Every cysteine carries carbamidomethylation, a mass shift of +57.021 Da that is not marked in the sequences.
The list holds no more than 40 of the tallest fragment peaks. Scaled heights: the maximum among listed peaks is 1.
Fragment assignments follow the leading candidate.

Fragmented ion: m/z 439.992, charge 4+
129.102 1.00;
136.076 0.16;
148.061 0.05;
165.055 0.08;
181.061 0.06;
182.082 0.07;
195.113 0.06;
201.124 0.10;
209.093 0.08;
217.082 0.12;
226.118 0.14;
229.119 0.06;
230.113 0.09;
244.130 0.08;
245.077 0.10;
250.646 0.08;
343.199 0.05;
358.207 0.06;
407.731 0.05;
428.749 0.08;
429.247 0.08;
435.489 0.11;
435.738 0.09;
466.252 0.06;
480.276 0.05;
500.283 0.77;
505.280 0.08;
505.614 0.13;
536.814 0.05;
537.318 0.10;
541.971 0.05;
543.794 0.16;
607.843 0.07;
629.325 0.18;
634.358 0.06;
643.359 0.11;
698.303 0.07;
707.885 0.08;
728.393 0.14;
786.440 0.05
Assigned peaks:
  148.061 y1 +E
  500.283 y4 +PRV
  250.646 y4 2+
  629.325 y5 +E
  728.393 y6 +V
  428.749 y7 2+ +K
  543.794 y9 2+ +TE
  607.843 y10 2+ +K
  643.359 y11 2+ +A
  429.247 y11 3+
  707.885 y12 2+ +E
  505.280 y13 3+ +V
  244.130 b2 +DK
  343.199 b3 +V
  229.119 y2-H2O
  634.358 y11-H2O 2+
  226.118 b2-H2O
  435.489 precursor-H2O 4+
  435.738 precursor-NH3 4+
  505.614 y13 3+ isotope
Possible sequences:
1) DKVEAKTEKVEPRVE: confident, 99%
Molecular formula: C75H129N21O27
Monoisotopic mass: 1755.9367 Da
Intensity explained: 51%
Measured neutral mass: 1755.939 Da
Cleavage: one end was not made by the enzyme
Stretches of unproven order: D1-K2, T7-E8, P12-V14

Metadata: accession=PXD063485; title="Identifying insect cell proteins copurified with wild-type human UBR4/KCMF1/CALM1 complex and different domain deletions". The origin of the sample is Trichoplusia ni. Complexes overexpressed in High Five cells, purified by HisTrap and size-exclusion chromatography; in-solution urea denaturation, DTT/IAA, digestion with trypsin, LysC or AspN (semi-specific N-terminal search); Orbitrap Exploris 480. Sample details: strain: High Five cells; material: purified recombinant human UBR4/KCMF1/CALM1 complex with copurified insect proteins; extract: HisTrap affinity and size-exclusion purification. Protease: Asp-N. The spectra come from Orbitrap Exploris 480, and fragmentation was by HCD.